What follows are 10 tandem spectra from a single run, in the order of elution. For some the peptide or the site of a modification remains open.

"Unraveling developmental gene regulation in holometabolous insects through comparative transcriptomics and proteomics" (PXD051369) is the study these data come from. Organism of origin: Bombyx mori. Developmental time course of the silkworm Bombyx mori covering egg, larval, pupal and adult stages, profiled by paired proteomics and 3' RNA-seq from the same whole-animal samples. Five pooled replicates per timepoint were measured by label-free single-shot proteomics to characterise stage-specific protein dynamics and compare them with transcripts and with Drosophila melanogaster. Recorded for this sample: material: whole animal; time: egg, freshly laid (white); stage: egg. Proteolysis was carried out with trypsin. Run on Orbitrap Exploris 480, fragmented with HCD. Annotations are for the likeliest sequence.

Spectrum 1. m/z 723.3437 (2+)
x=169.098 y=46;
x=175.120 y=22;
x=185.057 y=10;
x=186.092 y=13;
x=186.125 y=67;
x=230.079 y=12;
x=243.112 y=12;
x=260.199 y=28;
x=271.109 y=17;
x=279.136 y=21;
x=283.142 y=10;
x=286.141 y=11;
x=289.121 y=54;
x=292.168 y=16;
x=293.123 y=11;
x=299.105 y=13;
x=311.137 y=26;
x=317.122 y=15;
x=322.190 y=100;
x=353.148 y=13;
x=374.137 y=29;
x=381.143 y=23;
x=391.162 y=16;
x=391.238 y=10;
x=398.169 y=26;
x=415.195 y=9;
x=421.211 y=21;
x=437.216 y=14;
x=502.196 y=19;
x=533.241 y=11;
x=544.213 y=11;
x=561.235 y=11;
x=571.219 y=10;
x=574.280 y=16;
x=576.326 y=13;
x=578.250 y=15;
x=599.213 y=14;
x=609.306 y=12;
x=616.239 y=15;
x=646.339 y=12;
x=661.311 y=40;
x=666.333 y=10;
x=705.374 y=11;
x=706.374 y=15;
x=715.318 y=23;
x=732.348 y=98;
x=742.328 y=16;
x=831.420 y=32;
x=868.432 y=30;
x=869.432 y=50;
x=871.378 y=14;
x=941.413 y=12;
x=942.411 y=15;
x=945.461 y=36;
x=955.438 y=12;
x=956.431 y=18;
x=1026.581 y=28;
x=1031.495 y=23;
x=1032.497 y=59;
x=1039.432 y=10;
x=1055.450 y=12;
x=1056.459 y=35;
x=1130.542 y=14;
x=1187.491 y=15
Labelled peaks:
- b2, 230.079
- y2, 260.199
- y3, 391.238
- b3-NH3, 398.169
- b3, 415.195
- b4-NH3, 561.235
- y5, 576.326
- b4, 578.250
- y6, 705.374
- y7, 868.432
- b7, 941.413
- y8, 1031.495
- b8, 1055.450
Interpretation: DNK(cam)YYEANMIK 40%; another sequence or form 60%

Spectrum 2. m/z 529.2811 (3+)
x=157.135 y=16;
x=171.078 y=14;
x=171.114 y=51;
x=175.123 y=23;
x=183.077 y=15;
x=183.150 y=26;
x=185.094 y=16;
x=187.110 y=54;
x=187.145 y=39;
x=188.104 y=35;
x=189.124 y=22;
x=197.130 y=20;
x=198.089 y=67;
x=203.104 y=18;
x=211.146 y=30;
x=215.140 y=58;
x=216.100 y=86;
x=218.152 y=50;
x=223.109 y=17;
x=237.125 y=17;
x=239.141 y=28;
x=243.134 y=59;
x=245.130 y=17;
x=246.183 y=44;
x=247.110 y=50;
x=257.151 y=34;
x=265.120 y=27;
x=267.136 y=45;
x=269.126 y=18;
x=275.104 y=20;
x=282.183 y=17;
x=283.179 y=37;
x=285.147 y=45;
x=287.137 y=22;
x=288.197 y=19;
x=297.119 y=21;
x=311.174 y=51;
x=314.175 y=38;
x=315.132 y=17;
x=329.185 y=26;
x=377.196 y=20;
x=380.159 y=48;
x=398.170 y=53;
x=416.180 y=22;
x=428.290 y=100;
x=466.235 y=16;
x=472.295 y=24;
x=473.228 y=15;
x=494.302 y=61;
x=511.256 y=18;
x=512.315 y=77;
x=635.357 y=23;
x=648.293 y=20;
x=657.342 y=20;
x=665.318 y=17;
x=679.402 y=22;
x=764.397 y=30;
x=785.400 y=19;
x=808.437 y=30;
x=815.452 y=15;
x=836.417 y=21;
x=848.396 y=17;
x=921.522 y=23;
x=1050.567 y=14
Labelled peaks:
- b1, 171.114
- y2, 218.152
- y5++, 283.179
- y4, 428.290
- b5-NH3, 648.293
- b5, 665.318
- y7, 808.437
- y8, 921.522
- y9, 1050.567
Interpretation: (ac)-KYTTELENHPLAK 50%; K(ac)YTTELENHPLAK 35%
Positional isomers that this scan does not fully resolve.

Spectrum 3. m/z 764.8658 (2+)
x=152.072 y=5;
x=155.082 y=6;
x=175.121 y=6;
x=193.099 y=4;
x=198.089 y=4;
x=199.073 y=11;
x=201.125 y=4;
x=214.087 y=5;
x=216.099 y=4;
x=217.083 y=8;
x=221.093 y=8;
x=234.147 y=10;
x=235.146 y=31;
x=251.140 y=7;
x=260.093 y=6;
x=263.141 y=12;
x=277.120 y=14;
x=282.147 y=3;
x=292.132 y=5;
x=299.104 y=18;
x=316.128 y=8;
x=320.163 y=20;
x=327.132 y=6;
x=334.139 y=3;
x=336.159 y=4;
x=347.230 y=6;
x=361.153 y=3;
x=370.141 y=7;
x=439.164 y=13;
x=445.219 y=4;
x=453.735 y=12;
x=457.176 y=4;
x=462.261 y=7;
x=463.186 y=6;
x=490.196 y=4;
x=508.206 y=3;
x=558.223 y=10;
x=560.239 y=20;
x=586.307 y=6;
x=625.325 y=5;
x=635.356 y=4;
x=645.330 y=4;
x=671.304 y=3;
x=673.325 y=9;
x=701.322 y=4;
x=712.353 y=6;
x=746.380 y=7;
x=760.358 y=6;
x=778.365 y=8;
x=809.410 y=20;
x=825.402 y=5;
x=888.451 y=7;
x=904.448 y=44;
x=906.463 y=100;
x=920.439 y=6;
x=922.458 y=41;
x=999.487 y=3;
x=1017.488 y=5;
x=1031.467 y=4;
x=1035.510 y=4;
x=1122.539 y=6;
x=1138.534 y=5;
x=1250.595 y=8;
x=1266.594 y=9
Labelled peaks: no ion series assigned
Interpretation: not identified

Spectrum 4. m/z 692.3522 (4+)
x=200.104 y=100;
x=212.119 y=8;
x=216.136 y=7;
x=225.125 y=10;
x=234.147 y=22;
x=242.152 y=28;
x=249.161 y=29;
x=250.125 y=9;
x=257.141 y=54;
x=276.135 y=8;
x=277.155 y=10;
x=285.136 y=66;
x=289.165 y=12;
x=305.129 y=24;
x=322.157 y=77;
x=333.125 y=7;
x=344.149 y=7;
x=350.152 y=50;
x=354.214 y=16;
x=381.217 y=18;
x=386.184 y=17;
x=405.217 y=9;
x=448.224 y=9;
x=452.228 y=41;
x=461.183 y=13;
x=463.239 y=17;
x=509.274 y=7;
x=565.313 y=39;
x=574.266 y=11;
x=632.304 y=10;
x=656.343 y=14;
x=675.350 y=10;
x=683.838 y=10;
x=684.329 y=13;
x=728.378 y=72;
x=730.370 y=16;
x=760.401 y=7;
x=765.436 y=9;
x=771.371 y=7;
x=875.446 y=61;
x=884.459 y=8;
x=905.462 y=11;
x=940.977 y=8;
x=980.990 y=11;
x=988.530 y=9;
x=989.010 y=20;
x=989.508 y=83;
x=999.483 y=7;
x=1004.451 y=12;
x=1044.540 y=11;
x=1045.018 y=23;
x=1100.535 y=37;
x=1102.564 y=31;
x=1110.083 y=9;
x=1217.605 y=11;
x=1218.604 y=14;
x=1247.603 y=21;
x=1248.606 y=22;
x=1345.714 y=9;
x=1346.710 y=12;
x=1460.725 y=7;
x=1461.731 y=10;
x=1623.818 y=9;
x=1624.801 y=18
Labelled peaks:
- b2, 200.104
- y2, 289.165
- internal PAK(cam), 354.214
- b3, 386.184
- internal YLQ, 405.217
- y3, 452.228
- internal WYL, 463.239
- y4, 565.313
- internal PAK(cam)YD, 632.304
- y5, 728.378
- internal PAK(cam)YDK, 760.401
- y6, 875.446
- y7, 988.530
- y15++, 989.010
- y9, 1217.605
- y9 isotope, 1218.604
- y11, 1460.725
- y11 isotope, 1461.731
Interpretation: AQWYLQPAK(cam)YDKDNLFYIYNR 60%; AQWYLQPAKYDK(cam)DNLFYIYNR 10%; another sequence or form 30%
Positional isomers that this scan does not fully resolve.

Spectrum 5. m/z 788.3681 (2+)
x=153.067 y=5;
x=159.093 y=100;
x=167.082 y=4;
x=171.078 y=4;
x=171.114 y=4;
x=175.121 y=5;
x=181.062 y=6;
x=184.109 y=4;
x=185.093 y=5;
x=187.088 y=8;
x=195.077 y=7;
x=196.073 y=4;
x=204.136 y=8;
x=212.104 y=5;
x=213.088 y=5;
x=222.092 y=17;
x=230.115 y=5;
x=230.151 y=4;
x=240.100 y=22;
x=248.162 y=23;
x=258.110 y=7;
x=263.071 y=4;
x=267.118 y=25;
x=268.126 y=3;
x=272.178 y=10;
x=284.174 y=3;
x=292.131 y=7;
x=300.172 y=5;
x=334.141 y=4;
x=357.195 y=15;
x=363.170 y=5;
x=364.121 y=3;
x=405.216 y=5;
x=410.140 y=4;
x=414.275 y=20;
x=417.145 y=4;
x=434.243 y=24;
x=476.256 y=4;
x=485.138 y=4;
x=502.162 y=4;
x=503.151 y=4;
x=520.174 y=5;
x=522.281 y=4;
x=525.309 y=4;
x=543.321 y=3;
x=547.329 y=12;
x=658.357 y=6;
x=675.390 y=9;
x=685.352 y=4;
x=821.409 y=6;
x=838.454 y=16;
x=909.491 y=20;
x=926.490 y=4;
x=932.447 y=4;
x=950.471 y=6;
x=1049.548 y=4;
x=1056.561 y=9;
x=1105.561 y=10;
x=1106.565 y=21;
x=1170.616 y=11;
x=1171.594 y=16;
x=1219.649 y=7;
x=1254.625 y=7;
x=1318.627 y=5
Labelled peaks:
- W immonium, 159.093
- a2, 230.115
- y2-H2O, 230.151
- b2-H2O, 240.100
- y2, 248.162
- b2, 258.110
- internal M(ox)D, 263.071
- internal LW-CO, 272.178
- internal YQ, 292.131
- internal LW, 300.172
- internal DFA, 334.141
- internal AYQ, 363.170
- internal TM(ox)D, 364.121
- internal YQL, 405.216
- internal M(ox)DF, 410.140
- y3, 434.243
- internal AYQL, 476.256
- b4-H2O, 502.162
- b4-NH3, 503.151
- b4, 520.174
- y4, 547.329
- y5-NH3, 658.357
- y5, 675.390
- y6, 838.454
- y7, 909.491
- y8, 1056.561
- y9, 1171.594
- y10-CH4SO, 1254.625
- y10, 1318.627
Interpretation: (ac)-NTM(ox)DFAYQLWTK 80%; another sequence or form 20%

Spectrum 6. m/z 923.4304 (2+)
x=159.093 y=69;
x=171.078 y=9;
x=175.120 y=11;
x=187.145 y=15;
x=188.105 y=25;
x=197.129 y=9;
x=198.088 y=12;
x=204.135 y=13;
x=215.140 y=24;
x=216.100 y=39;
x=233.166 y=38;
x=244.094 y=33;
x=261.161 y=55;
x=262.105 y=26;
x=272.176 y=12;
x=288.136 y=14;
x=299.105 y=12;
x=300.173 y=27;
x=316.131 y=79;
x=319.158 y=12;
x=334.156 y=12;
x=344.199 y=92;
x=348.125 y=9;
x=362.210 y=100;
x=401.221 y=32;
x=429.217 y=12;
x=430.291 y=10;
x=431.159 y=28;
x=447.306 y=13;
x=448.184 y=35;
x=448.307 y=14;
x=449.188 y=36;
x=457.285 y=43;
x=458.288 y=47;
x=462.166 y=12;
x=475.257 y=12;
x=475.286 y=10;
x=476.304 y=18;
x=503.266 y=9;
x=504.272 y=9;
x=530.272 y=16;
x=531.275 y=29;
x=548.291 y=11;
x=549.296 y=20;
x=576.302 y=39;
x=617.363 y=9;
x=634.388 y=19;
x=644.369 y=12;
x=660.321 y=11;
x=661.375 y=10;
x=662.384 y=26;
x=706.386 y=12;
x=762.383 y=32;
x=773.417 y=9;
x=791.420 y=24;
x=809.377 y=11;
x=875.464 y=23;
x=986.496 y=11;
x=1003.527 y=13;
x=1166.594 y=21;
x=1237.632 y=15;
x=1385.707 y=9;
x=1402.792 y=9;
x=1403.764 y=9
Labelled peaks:
- W immonium, 159.093
- a2, 188.105
- b2-H2O, 198.088
- y2, 204.135
- b2, 216.100
- y3, 319.158
- internal TMD, 348.125
- internal LWT, 401.221
- b4, 462.166
- y4, 475.257
- y5, 576.302
- y6, 762.383
- y7, 875.464
- y8-NH3, 986.496
- y8, 1003.527
- y9, 1166.594
- y10, 1237.632
Interpretation: NTMDFAYQLWTK(fo)DGK 90%

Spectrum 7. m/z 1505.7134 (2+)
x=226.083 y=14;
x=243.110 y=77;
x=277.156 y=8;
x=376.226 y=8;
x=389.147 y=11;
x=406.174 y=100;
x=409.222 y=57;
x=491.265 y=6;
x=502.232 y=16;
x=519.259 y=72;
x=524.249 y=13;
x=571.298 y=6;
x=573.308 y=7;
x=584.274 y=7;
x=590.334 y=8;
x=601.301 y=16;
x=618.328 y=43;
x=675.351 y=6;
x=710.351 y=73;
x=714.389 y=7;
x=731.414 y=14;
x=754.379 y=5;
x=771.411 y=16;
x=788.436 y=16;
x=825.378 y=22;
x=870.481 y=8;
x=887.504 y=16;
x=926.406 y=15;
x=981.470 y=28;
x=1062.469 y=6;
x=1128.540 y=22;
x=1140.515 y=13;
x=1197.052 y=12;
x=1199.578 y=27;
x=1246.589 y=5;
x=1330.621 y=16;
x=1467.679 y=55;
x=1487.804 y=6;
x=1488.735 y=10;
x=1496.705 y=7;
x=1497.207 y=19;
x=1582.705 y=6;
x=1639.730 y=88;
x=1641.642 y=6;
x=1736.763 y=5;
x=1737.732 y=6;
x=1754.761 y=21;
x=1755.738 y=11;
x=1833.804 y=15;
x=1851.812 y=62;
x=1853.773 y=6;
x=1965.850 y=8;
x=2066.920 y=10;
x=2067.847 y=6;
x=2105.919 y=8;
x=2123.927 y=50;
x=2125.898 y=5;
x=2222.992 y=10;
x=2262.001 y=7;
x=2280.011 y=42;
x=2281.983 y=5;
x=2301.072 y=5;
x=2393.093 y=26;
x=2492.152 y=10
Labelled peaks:
- b2-NH3, 226.083
- b2, 243.110
- b3-NH3, 389.147
- b3, 406.174
- y3, 409.222
- a4, 491.265
- b4-NH3, 502.232
- b4, 519.259
- y4, 524.249
- y6, 710.351
- y7, 825.378
- y9, 981.470
- p-NH3++, 1496.705
- p-NH3++ isotope, 1497.207
Interpretation: NQYLTLGVNTNGHGGHMAYGVN(deam)SVDSFR selected as M+1 90%

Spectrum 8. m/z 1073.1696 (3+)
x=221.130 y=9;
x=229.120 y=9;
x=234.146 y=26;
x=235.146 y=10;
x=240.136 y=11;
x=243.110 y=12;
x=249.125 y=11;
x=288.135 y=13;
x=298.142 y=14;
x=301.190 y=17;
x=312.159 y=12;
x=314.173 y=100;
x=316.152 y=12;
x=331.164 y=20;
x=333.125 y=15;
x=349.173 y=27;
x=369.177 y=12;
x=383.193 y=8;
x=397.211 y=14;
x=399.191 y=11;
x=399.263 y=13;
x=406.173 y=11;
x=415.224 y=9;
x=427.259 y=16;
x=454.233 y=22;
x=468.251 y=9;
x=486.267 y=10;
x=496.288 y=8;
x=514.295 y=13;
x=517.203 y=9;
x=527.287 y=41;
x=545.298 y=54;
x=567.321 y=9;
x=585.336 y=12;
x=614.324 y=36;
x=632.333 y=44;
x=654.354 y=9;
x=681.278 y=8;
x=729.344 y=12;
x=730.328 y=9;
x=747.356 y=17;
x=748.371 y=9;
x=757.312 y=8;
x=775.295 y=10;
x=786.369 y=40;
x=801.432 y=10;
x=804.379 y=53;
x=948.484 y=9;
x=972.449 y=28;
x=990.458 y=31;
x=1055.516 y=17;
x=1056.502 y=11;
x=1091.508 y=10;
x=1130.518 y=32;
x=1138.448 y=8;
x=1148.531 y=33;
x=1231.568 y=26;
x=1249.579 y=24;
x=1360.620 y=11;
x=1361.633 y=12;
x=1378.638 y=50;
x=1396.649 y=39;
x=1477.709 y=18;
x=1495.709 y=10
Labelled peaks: no ion series assigned
Interpretation: unknown

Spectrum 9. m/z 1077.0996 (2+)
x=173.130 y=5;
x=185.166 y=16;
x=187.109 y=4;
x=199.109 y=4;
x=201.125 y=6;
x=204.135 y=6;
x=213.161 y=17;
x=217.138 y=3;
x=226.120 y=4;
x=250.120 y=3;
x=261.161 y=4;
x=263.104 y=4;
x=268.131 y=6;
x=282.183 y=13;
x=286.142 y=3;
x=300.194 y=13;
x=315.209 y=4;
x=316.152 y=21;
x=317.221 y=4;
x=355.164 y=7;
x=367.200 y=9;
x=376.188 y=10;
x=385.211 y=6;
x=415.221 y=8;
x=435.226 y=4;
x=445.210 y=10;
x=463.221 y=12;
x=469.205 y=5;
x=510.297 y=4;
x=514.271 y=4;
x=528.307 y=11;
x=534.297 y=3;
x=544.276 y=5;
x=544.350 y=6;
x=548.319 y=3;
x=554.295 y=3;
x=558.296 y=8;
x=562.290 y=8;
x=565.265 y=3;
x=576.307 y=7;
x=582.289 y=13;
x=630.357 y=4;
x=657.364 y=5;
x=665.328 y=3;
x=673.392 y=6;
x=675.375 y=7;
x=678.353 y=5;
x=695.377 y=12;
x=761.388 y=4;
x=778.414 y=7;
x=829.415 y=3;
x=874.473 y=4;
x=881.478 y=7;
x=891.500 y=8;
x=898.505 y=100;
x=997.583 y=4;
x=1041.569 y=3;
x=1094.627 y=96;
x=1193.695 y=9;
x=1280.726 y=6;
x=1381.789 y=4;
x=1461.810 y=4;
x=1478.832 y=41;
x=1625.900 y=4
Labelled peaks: no ion series assigned
Interpretation: unassigned

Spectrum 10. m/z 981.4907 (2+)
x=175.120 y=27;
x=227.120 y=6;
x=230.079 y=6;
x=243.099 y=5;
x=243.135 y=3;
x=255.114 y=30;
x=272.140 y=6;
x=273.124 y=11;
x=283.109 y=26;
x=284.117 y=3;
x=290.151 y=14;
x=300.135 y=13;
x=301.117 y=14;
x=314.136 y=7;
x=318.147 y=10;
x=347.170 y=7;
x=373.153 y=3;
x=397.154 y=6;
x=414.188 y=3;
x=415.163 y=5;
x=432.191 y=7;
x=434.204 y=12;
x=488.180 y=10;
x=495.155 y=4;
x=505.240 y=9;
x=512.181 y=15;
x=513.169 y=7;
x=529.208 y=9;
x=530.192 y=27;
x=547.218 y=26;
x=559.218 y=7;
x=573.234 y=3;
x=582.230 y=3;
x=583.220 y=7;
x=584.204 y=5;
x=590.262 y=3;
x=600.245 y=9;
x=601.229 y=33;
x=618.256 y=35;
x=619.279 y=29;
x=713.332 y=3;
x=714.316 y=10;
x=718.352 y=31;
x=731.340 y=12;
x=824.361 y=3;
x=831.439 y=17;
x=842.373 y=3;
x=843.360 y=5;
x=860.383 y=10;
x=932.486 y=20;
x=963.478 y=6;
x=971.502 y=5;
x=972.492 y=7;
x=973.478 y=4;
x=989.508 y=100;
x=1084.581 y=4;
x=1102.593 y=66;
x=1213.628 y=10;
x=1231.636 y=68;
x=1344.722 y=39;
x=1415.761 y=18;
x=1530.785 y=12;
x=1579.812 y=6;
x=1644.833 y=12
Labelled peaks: no ion series assigned
Interpretation: no confident match